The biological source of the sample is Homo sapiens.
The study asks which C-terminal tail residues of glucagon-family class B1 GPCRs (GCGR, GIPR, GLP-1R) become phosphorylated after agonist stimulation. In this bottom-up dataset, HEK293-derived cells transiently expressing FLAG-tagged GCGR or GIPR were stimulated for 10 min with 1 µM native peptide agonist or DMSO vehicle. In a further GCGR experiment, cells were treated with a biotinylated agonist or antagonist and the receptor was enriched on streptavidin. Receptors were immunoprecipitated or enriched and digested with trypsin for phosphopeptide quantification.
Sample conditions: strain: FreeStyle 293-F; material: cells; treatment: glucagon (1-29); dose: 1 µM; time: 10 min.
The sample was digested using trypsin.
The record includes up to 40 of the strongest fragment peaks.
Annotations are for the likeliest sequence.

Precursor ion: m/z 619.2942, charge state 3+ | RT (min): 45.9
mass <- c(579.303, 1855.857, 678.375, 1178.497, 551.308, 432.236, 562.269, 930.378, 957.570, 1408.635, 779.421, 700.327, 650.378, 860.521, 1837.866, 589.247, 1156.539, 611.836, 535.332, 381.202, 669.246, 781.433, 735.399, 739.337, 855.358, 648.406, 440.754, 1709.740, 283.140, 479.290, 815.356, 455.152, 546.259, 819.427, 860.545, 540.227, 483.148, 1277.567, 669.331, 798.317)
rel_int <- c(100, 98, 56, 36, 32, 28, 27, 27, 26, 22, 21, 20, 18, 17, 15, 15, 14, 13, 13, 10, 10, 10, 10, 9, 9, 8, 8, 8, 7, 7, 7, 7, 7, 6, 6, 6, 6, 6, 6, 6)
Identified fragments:
ion	m/z
y6	700.33
y7	815.36
y8	930.38
y10	1178.50
y11	1277.57
b4	432.24
b5	579.30
b6	678.38
b7	779.42
b10	1156.54
b12	1408.64
b15	1709.74
y7-NH3	798.32
b5-NH3	562.27
b13-H2O++	739.34
a5	551.31
a6	650.38
precursor	1855.86
DHDS internal	455.15
DDHD internal	483.15
Call: RGFAFVTFDDHDSVDK (0.99)
Molecular formula: C83H118N22O27 | Mass error: +3.8 ppm | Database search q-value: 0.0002 | Precursor neutral mass: 1854.861 Da